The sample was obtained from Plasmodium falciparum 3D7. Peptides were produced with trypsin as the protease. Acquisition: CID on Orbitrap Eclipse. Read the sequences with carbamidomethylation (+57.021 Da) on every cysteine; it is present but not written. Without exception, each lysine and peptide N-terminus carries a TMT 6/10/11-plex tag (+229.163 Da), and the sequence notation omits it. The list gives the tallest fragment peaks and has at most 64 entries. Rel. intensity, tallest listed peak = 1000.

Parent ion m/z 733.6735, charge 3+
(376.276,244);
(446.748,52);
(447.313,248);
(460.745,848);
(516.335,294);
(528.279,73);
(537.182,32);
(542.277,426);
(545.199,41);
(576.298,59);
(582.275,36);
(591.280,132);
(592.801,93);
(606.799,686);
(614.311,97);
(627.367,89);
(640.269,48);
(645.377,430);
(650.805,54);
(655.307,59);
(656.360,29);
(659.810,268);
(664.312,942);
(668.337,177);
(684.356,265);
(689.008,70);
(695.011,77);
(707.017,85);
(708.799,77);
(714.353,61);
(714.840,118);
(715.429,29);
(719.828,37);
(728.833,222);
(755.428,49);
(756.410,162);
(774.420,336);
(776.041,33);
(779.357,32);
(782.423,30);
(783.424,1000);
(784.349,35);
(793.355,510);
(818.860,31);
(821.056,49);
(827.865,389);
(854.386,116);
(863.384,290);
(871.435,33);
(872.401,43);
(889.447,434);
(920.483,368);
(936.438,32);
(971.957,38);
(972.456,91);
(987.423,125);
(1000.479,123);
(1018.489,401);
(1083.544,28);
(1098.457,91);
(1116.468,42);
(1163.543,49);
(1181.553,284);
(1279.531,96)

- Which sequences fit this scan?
  SYGFVHYEDEES[Phospho]AK [0.99]

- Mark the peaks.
  376.28 y1; 447.31 y2; 460.75 b6(2+); 516.34 y3-98; 537.18 int. YEDE; 542.28 b7(2+); 545.20 int. HYED; 591.28 y8-98(2+); 606.80 b8(2+); 614.31 y3; 640.27 y8(2+); 645.38 y4-98; 655.31 b9-18(2+); 656.36 a4; 659.81 y9-98(2+); 664.31 b9(2+); 684.36 b4; 708.80 y9(2+); 719.83 b10-18(2+); 728.83 b10(2+); 755.43 a5; 774.42 y5-98; 783.42 b5; 784.35 b11-18(2+); 793.36 b11(2+); 827.87 b12-98(2+); 854.39 y5-18; 863.38 b13-98(2+); 872.40 y5; 889.45 y6-98; 920.48 b6; 987.42 y6; 1018.49 y7-98; 1083.54 b7; 1098.46 y7-18; 1116.47 y7; 1181.55 y8-98; 1279.53 y8

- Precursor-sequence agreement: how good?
  Since the calculated m/z is 733.6731, the error works out to +0.5 ppm.

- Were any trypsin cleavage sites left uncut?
  None present.

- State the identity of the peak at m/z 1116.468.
  The peak at m/z 1116.468 is assigned to y7, which represents the last 7 residues (EDEESAK), charge 1+.

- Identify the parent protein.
  Polyadenylate-binding protein (PF3D7_1224300, Q8I5H4), residues 145 to 158.